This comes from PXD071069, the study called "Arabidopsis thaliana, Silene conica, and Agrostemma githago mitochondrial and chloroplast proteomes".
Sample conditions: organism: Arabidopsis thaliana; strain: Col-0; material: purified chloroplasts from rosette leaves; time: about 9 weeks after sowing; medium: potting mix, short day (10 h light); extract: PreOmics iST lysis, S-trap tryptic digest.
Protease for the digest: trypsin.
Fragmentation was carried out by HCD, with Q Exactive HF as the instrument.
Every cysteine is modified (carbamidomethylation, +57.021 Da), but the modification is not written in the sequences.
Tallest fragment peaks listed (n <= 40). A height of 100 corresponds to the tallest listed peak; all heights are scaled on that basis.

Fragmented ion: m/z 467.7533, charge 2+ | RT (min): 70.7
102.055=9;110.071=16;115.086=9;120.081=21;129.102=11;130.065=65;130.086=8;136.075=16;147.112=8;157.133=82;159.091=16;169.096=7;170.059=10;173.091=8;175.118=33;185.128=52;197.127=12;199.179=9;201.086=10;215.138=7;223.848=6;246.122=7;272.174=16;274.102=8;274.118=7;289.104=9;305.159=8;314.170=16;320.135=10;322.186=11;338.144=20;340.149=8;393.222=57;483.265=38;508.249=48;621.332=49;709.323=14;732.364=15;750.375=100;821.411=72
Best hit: LAELDAFR
Estimated probability: 99%
Modified residues: none
Calculated mass: 933.4920 Da
Error: +0.1 ppm
Intensity explained: 64%
Observed mass: 933.492 Da
Matched peaks: y1 at 175.118; y2 at 322.186; y3 at 393.222; y4 at 508.249; y5 at 621.332; y6 at 750.375; y7 at 821.411; b2 at 185.128; b3 at 314.170; y2-NH3 at 305.159; y6-H2O at 732.364; a2 at 157.133; int AE-CO at 173.091; int AE at 201.086; imm. E at 102.055; imm. F at 120.081